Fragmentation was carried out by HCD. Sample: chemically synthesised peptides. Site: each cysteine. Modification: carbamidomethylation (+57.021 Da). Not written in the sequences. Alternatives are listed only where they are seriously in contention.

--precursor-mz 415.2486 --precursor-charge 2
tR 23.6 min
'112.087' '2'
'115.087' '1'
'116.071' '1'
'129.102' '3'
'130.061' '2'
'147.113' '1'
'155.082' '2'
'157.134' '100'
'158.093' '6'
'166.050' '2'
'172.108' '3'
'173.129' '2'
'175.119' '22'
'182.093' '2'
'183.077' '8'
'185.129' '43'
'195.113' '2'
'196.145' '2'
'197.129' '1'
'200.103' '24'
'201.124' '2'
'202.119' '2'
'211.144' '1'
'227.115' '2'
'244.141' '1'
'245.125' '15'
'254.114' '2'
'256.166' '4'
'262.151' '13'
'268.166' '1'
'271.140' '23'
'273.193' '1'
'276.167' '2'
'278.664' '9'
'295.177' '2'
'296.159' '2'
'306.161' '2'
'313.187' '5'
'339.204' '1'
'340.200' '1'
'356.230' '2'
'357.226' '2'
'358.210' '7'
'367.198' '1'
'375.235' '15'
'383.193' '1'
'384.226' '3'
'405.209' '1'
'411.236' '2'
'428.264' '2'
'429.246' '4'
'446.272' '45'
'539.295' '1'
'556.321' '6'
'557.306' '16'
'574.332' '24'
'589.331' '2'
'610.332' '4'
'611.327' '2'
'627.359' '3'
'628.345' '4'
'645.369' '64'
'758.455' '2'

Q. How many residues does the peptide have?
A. 8 residues in total.

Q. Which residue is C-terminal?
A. R, arginine.

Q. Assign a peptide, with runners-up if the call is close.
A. ALAQALSR
P(correct): 99%
Competing matches: none close

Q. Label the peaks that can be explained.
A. a2 (157.134) | y6 (645.369) | y4 (446.272) | b2 (185.129) | y5 (574.332) | int AQ (200.103) | int AQA (271.140) | y1 (175.119) | y5-NH3 (557.306) | y2-NH3 (245.125) | y3 (375.235) | y2 (262.151) | y5-H2O++ (278.664) | y3-NH3 (358.210) | y1-NH3 (158.093) | y5-H2O (556.321) | int LAQ (313.187) | y6-NH3 (628.345) | y4-NH3 (429.246) | b3 (256.166) | y6-H2O (627.359) | b4 (384.226) | int AQ-CO (172.108) | imm. R-NH3 (112.087) | int LS (201.124) | int LS-CO (173.129) | y4-H2O (428.264) | y7 (758.455) | a4 (356.230) | y3-H2O (357.226) | y2-H2O (244.141) | b4-NH3 (367.198)